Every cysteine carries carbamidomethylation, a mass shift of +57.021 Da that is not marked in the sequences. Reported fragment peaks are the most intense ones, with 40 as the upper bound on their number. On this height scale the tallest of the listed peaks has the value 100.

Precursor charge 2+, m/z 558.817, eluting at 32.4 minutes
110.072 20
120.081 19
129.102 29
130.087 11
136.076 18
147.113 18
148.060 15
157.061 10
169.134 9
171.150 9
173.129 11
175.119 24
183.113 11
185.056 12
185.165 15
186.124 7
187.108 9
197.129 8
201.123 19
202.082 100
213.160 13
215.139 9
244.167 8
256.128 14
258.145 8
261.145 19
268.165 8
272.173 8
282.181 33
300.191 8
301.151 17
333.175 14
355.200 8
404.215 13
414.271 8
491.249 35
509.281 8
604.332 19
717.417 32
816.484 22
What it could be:
#1 SNVVLLSAGEK | 99%
Modified residues: none | Chemical formula: C48H85N13O17 | Bond coverage: 8 of 10 | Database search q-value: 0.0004 | Species: Mus musculus | Neutral mass: 1115.619 Da | Order not shown by the fragments: S1-N2, G9-E10
Labelled peaks:
| m/z | ion |
|---|---|
| 202.082 | b2 |
| 491.249 | y5 |
| 717.417 | y7 |
| 129.102 | y1-H2O |
| 816.484 | y8 |
| 201.123 | internal-LS |
| 604.332 | y6 |
| 147.113 | y1 |
| 301.151 | b3 |
| 185.165 | internal-VL-CO |
| 333.175 | y3 |
| 213.160 | internal-VL |
| 404.215 | y4 |
| 185.056 | b2-NH3 |
| 130.087 | y1-NH3 |
| 183.113 | internal-LS-H2O |
| 173.129 | internal-LS-CO |
| 258.145 | y2-H2O |

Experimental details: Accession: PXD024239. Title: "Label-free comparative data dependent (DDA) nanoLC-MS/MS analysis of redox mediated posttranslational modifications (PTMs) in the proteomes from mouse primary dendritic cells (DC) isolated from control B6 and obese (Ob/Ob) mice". organism=Mus musculus. The digestion used trypsin. MS instrument: Q Exactive HF.